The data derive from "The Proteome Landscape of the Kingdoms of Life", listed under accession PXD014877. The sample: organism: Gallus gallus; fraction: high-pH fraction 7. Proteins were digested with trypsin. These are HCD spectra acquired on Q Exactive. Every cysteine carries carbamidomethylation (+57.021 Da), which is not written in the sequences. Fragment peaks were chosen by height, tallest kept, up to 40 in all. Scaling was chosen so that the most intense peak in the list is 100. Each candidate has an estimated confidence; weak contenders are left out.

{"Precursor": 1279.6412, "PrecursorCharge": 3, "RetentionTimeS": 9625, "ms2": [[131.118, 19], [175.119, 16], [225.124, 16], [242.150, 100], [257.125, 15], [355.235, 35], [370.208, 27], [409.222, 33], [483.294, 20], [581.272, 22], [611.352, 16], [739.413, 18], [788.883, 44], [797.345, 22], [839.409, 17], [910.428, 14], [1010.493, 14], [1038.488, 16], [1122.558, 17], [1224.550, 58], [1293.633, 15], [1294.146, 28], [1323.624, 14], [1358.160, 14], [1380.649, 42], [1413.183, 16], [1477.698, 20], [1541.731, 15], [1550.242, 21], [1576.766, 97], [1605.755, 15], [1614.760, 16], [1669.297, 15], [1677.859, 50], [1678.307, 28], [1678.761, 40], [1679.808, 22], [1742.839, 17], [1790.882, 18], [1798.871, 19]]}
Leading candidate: IQLQQQQQQQSCQHLGLLTPVGVGEQLSEGDYAR [near certain, 99%]
Modified residues: only the fixed ones | Chemical formula: C162H262N50O56S | Mass error: +2.8 ppm | Explained intensity: 68% | Cleavages seen: 18 of 33 | Neutral mass: 3835.902 Da | Order not shown by the fragments: I1-Q2, S11-L17, P20-V21, G24-E25, S28-E29, G30-D31, Y32-A33
Peak labels: 242.150: b2, 1576.766: y15, 1224.550: y11, 788.883: y15²⁺, 1380.649: y13, 355.235: b3, 409.222: y3, 370.208: int QLQ, 581.272: y5, 797.345: y7, 483.294: b4, 739.413: b6, 1790.882: y17, 1122.558: b19-NH3²⁺, 839.409: y16²⁺, 175.119: y1, 611.352: b5, 1413.183: y26-NH3²⁺, 1038.488: y9, 225.124: b2-NH3, 1293.633: y24²⁺, 257.125: int QQ, 1669.297: y30-NH3²⁺, 910.428: y8, 1323.624: y12